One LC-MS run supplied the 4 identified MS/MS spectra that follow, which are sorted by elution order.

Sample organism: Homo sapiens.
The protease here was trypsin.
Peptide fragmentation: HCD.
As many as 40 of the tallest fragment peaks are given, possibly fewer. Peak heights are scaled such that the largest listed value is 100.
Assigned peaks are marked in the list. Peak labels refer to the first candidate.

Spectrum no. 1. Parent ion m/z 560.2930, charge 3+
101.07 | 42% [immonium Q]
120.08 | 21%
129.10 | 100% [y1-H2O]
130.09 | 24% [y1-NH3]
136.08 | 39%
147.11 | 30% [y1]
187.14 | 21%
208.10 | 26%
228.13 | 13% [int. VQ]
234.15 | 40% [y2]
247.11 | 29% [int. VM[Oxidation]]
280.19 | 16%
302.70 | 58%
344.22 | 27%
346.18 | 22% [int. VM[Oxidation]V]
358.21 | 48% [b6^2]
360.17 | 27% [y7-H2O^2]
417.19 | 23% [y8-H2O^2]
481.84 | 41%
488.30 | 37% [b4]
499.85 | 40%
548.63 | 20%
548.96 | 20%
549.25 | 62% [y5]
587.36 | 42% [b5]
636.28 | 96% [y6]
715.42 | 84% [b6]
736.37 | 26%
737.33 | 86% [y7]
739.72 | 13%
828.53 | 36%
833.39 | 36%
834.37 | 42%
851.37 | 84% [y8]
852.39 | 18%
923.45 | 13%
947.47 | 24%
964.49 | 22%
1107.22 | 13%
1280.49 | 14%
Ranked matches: {"LKVM[Oxidation]VQINTSGEESK": "near certain, 99%"}
Theoretical neutral mass: 1677.8607 Da; Matched intensity: 60%; Source protein: Pyridoxal phosphate homeostasis protein (PLPBP, O94903)

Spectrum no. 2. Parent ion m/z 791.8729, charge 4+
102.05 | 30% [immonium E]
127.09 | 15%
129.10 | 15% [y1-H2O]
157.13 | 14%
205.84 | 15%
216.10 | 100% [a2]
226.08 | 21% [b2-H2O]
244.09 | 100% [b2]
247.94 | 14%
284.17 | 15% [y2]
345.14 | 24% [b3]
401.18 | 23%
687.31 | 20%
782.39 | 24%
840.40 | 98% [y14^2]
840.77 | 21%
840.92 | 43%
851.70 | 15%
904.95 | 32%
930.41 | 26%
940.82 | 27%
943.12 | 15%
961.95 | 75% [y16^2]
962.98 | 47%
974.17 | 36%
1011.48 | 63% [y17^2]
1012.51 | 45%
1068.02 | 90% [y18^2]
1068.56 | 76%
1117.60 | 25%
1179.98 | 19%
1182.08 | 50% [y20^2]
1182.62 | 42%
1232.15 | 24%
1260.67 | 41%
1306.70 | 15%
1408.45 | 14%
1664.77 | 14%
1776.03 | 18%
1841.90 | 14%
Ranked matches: {"NETGGGEGVEVLVNEPYEKDGEKGQYTHK at M+1": "very likely, 90%"}
Theoretical neutral mass: 3162.4742 Da; Matched intensity: 48%; Source protein: Phosphatidylinositol transfer protein alpha isoform (PITPNA, Q00169)

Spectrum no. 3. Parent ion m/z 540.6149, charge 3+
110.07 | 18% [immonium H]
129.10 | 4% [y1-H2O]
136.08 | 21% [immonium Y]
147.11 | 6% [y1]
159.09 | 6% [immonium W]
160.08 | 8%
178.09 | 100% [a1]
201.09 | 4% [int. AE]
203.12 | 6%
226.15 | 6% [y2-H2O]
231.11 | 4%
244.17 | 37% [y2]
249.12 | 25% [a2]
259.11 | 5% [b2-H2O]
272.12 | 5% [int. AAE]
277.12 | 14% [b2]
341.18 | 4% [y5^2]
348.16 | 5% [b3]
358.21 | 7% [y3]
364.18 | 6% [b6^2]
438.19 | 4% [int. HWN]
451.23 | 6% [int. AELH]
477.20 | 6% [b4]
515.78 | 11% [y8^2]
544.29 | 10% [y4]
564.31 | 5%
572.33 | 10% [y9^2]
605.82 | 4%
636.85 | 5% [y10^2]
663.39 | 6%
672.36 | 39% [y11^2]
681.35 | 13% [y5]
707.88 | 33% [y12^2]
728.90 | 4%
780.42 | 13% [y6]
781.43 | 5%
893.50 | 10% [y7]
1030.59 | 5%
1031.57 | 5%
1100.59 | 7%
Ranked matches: {"[Acetyl]-YAAELHLVHWNPK": "near certain, 99%"}
Theoretical neutral mass: 1618.8256 Da; Matched intensity: 88%; Source protein: Carbonic anhydrase 3 (CA3, P07451)

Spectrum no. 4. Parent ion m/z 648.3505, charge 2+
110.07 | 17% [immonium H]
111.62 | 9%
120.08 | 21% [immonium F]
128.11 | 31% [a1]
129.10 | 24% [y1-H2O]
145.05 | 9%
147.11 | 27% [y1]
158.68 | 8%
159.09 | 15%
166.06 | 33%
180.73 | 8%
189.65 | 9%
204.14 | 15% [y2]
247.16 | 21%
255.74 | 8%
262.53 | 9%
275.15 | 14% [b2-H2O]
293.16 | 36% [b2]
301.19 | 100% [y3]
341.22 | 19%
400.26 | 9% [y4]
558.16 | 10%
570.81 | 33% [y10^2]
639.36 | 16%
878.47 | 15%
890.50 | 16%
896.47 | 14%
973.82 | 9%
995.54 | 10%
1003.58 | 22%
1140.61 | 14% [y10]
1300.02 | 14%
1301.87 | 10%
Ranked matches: {"[Acetyl]-IHLFDIDVPGK": "near certain, 99%"}
Theoretical neutral mass: 1294.6921 Da; Matched intensity: 55%; Source protein: Omega-amidase NIT2 (NIT2, Q9NQR4)